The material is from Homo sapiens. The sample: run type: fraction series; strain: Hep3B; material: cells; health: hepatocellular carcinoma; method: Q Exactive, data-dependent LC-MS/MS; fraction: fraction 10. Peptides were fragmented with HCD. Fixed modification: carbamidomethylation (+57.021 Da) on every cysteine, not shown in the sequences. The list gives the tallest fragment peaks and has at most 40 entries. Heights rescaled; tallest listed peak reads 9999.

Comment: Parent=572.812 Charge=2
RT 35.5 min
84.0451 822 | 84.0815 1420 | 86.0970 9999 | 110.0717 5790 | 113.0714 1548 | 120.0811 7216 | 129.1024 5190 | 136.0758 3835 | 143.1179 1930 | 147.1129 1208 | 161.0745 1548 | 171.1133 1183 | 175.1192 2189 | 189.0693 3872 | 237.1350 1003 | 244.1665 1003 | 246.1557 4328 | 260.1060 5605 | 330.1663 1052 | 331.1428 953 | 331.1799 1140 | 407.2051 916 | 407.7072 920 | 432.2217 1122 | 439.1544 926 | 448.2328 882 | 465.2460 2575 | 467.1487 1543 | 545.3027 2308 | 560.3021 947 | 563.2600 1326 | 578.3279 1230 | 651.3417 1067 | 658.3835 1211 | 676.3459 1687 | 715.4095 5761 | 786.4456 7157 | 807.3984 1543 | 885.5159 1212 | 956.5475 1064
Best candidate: GMAVAGLLADAR
ID confidence: very high, 99%
Close rivals: none found
Elemental formula: C48H85N15O15S; Theoretical neutral mass: 1143.6070 Da; Share of listed intensity explained: 51%; Bonds covered: 9 of 11; Protein match: Proteasome subunit alpha type-3 (PSMA3, P25788); Position in protein: 75-86; Measured neutral mass: 1143.609 Da; Residues the ladder does not order: G1-M2, A9-D10
Fragment matches:
86.0970 → imm(L/I)
143.1179 → int AV-CO
161.0745 → a2
171.1133 → int AV
175.1192 → y1
189.0693 → b2
246.1557 → y2
260.1060 → b3
432.2217 → y4
545.3027 → y5
658.3835 → y6
715.4095 → y7
786.4456 → y8
885.5159 → y9
956.5475 → y10